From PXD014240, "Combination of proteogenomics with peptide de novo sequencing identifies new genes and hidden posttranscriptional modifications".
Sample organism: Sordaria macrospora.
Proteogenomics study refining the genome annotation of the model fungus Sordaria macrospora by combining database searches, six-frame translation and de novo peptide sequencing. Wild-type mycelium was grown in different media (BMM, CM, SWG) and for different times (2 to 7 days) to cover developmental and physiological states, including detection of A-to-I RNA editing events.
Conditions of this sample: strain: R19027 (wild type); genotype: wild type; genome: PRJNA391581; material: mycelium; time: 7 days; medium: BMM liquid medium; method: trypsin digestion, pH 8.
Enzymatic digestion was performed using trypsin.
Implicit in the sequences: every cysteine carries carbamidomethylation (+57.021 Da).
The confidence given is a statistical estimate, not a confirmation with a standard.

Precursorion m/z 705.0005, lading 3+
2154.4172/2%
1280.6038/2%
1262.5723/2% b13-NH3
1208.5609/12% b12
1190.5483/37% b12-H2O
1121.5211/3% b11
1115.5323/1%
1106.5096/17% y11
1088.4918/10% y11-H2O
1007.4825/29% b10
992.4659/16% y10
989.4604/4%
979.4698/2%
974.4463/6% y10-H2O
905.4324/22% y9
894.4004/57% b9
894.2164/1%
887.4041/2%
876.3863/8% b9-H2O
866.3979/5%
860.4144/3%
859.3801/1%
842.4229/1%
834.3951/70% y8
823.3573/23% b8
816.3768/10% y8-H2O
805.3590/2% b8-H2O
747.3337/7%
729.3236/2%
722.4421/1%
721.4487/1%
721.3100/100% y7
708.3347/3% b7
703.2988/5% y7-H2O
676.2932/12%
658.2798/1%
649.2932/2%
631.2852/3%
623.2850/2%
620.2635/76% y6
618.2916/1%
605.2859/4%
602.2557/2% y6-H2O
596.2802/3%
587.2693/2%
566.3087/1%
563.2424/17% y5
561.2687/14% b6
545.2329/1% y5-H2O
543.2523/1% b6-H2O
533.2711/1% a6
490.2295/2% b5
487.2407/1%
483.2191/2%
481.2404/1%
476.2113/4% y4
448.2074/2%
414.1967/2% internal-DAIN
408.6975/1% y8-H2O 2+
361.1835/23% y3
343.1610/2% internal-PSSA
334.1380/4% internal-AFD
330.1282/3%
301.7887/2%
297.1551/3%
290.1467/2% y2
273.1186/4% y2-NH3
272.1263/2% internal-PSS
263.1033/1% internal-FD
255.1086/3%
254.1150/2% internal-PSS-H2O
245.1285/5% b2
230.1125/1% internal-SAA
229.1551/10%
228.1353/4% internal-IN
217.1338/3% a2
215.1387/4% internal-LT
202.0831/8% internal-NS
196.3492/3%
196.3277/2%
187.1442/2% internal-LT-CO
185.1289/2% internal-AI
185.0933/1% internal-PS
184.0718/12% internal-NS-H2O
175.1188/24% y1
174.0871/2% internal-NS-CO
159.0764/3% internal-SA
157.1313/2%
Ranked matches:
1. FPSSAAFDAINSALTGSDADR (confident)
Modifications: none | Calculated mass: 2111.9760 Da | Explained intensity: 87% | Protein: SCP2 domain-containing protein (SMACR_06565, A0A8S8ZZZ9) | Organism: Sordaria macrospora | Precursor neutral mass: 2111.980 Da